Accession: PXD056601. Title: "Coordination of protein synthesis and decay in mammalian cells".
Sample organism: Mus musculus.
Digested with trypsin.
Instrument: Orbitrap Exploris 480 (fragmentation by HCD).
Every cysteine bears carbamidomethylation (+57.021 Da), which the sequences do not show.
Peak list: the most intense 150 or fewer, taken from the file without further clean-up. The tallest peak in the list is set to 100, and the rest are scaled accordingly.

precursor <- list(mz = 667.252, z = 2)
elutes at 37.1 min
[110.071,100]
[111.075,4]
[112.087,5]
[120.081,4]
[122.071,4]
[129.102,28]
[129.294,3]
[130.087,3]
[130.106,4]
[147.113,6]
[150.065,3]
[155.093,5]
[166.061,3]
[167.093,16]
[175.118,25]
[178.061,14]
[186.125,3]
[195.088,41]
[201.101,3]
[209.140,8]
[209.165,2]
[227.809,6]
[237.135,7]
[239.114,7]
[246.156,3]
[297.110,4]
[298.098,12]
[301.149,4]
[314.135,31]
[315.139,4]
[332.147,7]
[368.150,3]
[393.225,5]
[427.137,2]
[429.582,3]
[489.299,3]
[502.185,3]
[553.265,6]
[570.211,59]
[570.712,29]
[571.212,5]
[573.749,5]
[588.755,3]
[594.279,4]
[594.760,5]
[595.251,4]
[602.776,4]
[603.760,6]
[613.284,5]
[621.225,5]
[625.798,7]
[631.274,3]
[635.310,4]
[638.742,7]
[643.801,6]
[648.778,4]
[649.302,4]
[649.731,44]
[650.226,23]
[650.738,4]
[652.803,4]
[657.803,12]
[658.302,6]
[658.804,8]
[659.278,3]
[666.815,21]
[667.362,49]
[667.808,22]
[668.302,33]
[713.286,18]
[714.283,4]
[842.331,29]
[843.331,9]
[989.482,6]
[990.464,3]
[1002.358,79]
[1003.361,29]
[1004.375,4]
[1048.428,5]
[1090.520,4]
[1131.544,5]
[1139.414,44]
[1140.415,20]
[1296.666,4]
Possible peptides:
1. GHHCECCFAR: confident
Calculated mass: 1332.4910 Da; Matched intensity: 57%; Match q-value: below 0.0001; Neutral mass: 1332.489 Da
Peak labels:
  175.118 y1 +R
  246.156 y2 +A
  393.225 y3 +F
  713.286 y5 +CC
  842.331 y6 +E
  1002.358 y7 +C
  1139.414 y8 +H
  570.211 y8(2+)
  638.742 y9(2+) +H
  195.088 b2 +GH
  332.147 b3 +H
  621.225 b5 +CE
  314.135 b3-H2O
  167.093 a2
  298.098 int(HC)
  427.137 int(HCE)
  110.071 H immonium
  112.087 R-NH3 immonium
  120.081 F immonium
  111.075 H immonium iso1
  315.139 b3-H2O iso1
  570.712 y8(2+) iso1
  571.212 y8(2+) iso2
  714.283 y5 iso1
  843.331 y6 iso1
  1003.361 y7 iso1
  1140.415 y8 iso1